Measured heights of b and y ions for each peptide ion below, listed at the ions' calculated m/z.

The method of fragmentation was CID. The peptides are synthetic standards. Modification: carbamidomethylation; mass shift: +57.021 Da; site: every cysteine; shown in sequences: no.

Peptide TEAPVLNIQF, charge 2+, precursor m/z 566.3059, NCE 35
	(166.086 300) "y1+"
	(231.098 133) "b2+"
	(294.145 200) "y2+"
	(302.135 233) "b3+"
	(399.187 33) "b4+"
	(407.229 333) "y3+"
	(498.256 333) "b5+"
	(521.272 966) "y4+"
	(611.340 999) "b6+"
	(634.356 333) "y5+"
	(725.383 366) "b7+"
	(733.424 33) "y6+"
	(830.477 333) "y7+"
	(838.467 233) "b8+"
	(966.525 799) "b9+"

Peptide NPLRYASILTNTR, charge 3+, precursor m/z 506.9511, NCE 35
	(212.103 20) "b2+"
	(246.132 40) "y4++"
	(276.167 40) "y2+"
	(302.674 150) "y5++"
	(322.679 20) "b5++"
	(325.187 20) "b3+"
	(358.198 150) "b6++"
	(359.216 50) "y6++"
	(390.210 280) "y3+"
	(401.714 140) "b7++"
	(402.732 80) "y7++"
	(438.251 20) "y8++"
	(458.256 270) "b8++"
	(481.288 80) "b4+"
	(491.257 999) "y4+"
	(514.798 170) "b9++"
	(565.322 210) "b10++"
	(597.833 30) "y10++"
	(604.341 659) "y5+"
	(622.343 30) "b11++"
	(644.352 20) "b5+"
	(654.375 170) "y11++"
	(672.867 20) "b12++"
	(702.902 20) "y12++"
	(715.389 90) "b6+"
	(717.425 80) "y6+"
	(802.421 180) "b7+"
	(804.457 120) "y7+"
	(915.505 230) "b8+"
	(1028.589 20) "b9+"

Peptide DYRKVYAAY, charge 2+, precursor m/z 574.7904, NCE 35
	(182.081 30) "y1+"
	(253.118 80) "y2+"
	(413.216 90) "b6++"
	(435.199 130) "b3+"
	(435.745 40) "y7++"
	(448.735 100) "b7++"
	(484.253 170) "b8++"
	(487.219 30) "y4+"
	(517.277 999) "y8++"
	(563.294 110) "b4+"
	(662.362 60) "b5+"
	(714.382 20) "y6+"
	(825.425 80) "b6+"
	(896.462 120) "b7+"
	(967.500 30) "b8+"

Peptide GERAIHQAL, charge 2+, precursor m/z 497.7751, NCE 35
	(331.198 40) "y3+"
	(332.680 60) "b6++"
	(343.172 10) "b3+"
	(396.709 759) "b7++"
	(404.743 40) "y7++"
	(414.210 30) "b4+"
	(432.228 999) "b8++"
	(468.257 100) "y4+"
	(469.264 20) "y8++"
	(527.294 130) "b5+"
	(664.353 290) "b6+"
	(792.411 20) "b7+"

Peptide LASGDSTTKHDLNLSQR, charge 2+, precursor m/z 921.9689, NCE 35
	(303.178 10) "y2+"
	(390.210 70) "y3+"
	(444.209 30) "b5+"
	(491.757 30) "y8++"
	(503.294 70) "y4+"
	(531.241 30) "b6+"
	(555.804 20) "y9++"
	(557.262 10) "b11++"
	(606.328 20) "y10++"
	(617.337 150) "y5+"
	(632.289 20) "b7+"
	(670.826 40) "b13++"
	(700.368 669) "y12++"
	(730.421 569) "y6+"
	(733.336 60) "b8+"
	(757.882 30) "y13++"
	(786.392 120) "y14++"
	(829.908 380) "y15++"
	(834.913 20) "b16++"
	(845.448 430) "y7+"
	(861.431 160) "b9+"
	(865.427 130) "y16++"
	(982.506 999) "y8+"
	(998.490 20) "b10+"
	(1110.601 210) "y9+"
	(1113.517 300) "b11+"
	(1211.649 170) "y10+"
	(1226.601 100) "b12+"
	(1312.697 60) "y11+"
	(1340.644 50) "b13+"
	(1399.729 70) "y12+"
	(1453.728 80) "b14+"
	(1514.756 10) "y13+"
	(1668.819 40) "b16+"